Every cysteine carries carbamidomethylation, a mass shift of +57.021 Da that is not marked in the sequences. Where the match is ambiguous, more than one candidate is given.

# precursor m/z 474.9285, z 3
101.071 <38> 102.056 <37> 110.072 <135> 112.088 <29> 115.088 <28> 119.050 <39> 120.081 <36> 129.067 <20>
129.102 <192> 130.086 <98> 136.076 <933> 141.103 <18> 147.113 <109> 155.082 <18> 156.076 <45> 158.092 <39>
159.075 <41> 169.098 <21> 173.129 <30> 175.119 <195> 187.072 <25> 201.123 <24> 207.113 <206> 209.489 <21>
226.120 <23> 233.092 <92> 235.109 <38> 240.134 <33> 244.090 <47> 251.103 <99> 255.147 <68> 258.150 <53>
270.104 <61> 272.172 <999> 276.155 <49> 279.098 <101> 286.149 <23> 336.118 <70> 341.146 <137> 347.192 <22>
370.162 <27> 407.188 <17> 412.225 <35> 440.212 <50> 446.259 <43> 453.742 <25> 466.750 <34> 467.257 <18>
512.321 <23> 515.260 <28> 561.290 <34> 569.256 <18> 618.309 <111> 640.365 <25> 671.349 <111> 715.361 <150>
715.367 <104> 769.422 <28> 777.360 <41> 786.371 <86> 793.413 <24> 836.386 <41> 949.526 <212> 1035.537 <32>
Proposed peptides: {"ERILQEHEQIK": "90%"}
Elemental formula: C61H103N19O20
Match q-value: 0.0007
Protein's organism: Rattus norvegicus
Stretches of unproven order: E1-R2, Q5-E6, Q9-I10
Fragment assignments: y1 +K at 147.113 | b2 +ER at 286.149 | b4 +IL at 512.321 | b6 +QE at 769.422 | b7(2+) +H at 453.742 | b8 +E at 1035.537 | y1-H2O at 129.102 | y1-NH3 at 130.086 | a1 at 102.056 | immonium Q at 101.071 | immonium H at 110.072 | immonium R-NH3 at 112.088

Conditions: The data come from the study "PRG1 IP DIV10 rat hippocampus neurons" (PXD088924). Organism(s): Rattus norvegicus. The sample: material: primary hippocampal neurons, immunoprecipitate; time: 10 days in vitro. The protease here was trypsin. Tandem mass spectra were obtained on Q Exactive HF-X. Fragments with a clear isotope pattern were recalculated as singly charged ions.